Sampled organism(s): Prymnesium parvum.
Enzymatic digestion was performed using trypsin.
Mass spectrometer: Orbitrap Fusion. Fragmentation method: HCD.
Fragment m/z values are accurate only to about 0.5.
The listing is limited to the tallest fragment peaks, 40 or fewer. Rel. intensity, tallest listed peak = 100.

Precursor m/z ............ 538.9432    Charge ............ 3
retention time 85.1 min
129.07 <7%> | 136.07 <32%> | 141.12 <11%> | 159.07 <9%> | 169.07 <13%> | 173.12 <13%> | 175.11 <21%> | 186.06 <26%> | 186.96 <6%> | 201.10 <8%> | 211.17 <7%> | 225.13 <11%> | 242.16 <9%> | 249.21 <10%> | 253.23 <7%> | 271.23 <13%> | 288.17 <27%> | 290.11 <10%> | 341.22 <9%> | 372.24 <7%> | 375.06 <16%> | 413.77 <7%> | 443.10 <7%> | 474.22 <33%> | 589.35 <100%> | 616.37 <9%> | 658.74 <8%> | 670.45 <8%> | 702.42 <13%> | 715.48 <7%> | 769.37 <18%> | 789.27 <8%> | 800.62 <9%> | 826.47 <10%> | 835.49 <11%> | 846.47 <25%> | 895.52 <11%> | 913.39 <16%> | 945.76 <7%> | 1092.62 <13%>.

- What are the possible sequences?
  1. ANLSHFVGSIDGELR, high

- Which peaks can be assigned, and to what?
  {"b2-17": 169.07, "y1": 175.11, "b2": 186.06, "a3 or y2-17": 271.23, "y2": 288.17, "b8^2": 413.77, "y4": 474.22, "y5": 589.35, "y12^2": 658.74, "b6": 670.45, "y6": 702.42, "y13^2": 715.48, "b7": 769.37, "y7": 789.27, "b8": 826.47, "y8": 846.47, "b9-18": 895.52, "b9": 913.39, "y10": 1092.62}